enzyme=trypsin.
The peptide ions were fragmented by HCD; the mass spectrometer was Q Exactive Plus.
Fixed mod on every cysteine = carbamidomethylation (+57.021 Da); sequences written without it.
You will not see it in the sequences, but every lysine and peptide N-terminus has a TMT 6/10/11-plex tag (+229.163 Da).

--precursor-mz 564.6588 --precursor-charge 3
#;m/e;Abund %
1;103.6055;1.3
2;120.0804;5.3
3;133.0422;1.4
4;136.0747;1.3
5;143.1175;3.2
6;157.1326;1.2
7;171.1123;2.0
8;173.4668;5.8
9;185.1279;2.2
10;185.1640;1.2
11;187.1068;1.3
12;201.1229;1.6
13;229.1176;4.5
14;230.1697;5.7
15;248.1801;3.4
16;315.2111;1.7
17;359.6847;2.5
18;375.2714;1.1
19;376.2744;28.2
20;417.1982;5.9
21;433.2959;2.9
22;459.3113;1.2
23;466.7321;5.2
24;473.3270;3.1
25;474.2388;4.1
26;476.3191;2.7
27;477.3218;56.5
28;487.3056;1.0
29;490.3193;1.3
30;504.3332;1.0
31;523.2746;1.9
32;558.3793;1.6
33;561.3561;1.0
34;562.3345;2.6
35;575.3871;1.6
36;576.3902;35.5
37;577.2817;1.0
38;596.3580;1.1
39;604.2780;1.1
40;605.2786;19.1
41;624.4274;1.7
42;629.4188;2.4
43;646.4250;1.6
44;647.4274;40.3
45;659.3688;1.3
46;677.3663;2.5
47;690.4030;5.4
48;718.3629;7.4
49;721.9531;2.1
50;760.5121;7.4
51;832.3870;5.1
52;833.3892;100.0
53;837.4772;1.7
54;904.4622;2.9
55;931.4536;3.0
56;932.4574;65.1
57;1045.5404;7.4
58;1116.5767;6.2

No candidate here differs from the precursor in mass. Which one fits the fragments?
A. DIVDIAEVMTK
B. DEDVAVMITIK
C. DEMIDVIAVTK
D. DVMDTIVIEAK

Choice C, DEMIDVIAVTK. Matched b and y ions by option: 2 for A, 2 for B, 12 for C and 2 for D.

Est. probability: 99%
Annotated peaks: 143.1175 -> internal AV-CO, 157.1326 -> internal IA-CO, 171.1123 -> internal AV, 185.1279 -> internal IA, 201.1229 -> internal VT, 229.1176 -> internal ID, 230.1697 -> tag ion, 315.2111 -> y4-H2O++, 376.2744 -> y1, 459.3113 -> y2-H2O, 474.2388 -> b2, 477.3218 -> y2, 558.3793 -> y3-H2O, 576.3902 -> y3, 577.2817 -> a3, 605.2786 -> b3, 629.4188 -> y4-H2O, 647.4274 -> y4, 718.3629 -> b4, 760.5121 -> y5, 833.3892 -> b5, 904.4622 -> a6, 932.4574 -> b6, 1045.5404 -> b7, 1116.5767 -> b8